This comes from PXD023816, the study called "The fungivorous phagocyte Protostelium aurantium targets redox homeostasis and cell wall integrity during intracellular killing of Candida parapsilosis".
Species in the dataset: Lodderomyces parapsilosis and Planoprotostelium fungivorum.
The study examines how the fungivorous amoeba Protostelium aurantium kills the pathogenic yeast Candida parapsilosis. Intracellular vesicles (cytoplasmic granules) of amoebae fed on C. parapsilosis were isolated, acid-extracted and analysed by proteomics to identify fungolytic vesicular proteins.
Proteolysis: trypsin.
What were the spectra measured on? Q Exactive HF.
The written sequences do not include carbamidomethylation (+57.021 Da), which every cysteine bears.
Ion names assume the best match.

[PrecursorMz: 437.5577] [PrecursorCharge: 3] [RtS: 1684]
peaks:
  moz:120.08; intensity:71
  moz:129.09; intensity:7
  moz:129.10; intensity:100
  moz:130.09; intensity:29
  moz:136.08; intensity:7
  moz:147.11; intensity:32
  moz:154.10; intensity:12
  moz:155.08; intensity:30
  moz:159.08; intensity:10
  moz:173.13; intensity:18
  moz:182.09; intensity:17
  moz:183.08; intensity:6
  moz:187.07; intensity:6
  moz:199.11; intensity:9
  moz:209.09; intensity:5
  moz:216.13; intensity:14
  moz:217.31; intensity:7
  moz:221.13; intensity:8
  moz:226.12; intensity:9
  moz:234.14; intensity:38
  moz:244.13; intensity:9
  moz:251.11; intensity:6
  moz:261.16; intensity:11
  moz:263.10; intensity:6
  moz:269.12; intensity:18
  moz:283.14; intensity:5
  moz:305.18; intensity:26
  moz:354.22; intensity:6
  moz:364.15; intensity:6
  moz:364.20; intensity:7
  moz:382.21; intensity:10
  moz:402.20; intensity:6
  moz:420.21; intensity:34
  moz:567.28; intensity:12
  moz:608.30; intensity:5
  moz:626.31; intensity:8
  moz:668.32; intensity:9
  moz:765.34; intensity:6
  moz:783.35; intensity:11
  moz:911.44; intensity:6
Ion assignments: {"immonium F": 120.08, "y1-18": 129.10, "y1-17": 130.09, "y1": 147.11, "int. AS": 159.08, "b2-18": 182.09, "b2-17": 183.08, "int. DA": 187.07, "y2-18": 216.13, "y2": 234.14, "int. KD": 244.13, "int. FD": 263.10, "b3-18": 269.12, "y3": 305.18, "int. DTF": 364.15, "b4-18": 382.21, "y4-18": 402.20, "y4": 420.21, "y5": 567.28, "b6-17": 626.31, "y6": 668.32, "y7-18": 765.34, "y7": 783.35, "y8": 911.44}
Possible peptides:
1. QASLKDTFDASK	99%
Precursor mass error: -0.1 ppm | Bond coverage: 8 of 11 | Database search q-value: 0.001 | Protein match: Calponin-homology (CH) domain-containing protein (PROFUN_04164, A0A2P6NVT1) | Species: Planoprotostelium fungivorum